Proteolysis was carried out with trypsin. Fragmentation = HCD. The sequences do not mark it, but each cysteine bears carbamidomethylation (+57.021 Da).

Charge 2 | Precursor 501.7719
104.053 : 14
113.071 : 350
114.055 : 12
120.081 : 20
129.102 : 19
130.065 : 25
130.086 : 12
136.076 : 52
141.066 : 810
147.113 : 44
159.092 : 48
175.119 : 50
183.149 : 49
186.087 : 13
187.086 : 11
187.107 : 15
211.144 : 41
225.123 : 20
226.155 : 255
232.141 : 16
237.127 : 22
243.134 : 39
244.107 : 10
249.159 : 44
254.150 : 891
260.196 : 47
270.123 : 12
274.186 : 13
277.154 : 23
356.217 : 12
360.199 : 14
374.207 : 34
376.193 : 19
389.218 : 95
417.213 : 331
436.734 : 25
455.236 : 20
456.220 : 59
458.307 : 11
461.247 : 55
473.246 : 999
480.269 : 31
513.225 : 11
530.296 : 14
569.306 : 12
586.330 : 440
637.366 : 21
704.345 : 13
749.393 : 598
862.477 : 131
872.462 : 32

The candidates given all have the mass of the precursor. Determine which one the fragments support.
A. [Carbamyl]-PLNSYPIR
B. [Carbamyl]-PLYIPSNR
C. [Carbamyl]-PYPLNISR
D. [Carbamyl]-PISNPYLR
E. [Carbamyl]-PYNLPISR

[Carbamyl]-PLYIPSNR, choice B. Matched b and y ion counts: 5 for A, 11 for B, 3 for C, 5 for D and 3 for E.

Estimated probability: 99%
Peak labels: {"113.07": "a1", "136.08": "immonium Y", "141.07": "b1", "175.12": "y1", "183.15": "int IP-CO", "211.14": "int IP", "226.16": "a2", "237.13": "y4^2+", "249.16": "int LY-CO", "254.15": "b2", "277.15": "int LY", "374.21": "int YIP", "376.19": "y3", "389.22": "a3", "417.21": "b3", "455.24": "y4-H2O", "456.22": "y4-NH3", "473.25": "y4", "530.30": "b4", "569.31": "y5-NH3", "586.33": "y5", "749.39": "y6", "862.48": "y7"}